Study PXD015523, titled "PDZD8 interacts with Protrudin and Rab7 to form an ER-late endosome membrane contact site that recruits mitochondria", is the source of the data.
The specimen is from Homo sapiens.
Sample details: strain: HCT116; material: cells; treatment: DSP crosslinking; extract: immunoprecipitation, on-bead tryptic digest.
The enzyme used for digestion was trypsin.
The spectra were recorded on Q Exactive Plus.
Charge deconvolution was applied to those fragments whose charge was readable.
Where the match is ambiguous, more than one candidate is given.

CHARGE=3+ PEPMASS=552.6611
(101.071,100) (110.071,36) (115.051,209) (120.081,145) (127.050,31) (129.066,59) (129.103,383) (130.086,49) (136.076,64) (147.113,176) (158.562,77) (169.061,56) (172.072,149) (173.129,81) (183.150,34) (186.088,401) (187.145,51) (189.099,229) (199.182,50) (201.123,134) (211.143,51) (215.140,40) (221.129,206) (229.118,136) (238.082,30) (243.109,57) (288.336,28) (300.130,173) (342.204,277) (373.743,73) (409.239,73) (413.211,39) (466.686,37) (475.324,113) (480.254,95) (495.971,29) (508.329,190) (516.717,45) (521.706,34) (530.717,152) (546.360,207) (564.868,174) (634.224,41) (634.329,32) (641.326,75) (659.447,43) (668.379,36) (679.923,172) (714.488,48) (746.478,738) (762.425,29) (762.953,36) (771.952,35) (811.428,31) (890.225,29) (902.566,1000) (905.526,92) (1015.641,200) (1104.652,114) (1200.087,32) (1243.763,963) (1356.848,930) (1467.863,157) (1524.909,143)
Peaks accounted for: 902.566: y9, 1243.763: y12, 1356.848: y13, 746.478: y7, 186.088: internal GQ, 129.103: y1-H2O, 342.204: internal LDL, 115.051: b2, 546.360: y5, 508.329: y10^2, 147.113: y1, 564.868: y11^2, 300.130: b4, 172.072: b3, 1524.909: y15-NH3, 229.118: internal LD, 201.123: internal SL, 475.324: y4, 101.071: immonium Q, 173.129: internal SL-CO, 641.326: b7, 373.743: y7^2, 243.109: internal GGQ, 130.086: y1-NH3, 659.447: y6, 413.211: b5, 762.953: y15-NH3^2, 811.428: b9
Suggested sequence: GGGQLDLLGVSLASLKK 99%
Modifications: none; Elemental formula: C73H130N20O23; Monoisotopic mass: 1654.9618 Da; Error: -0.2 ppm; Matched intensity: 73%; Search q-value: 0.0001; Taxon: Homo sapiens; Order taken from the database: S14-K16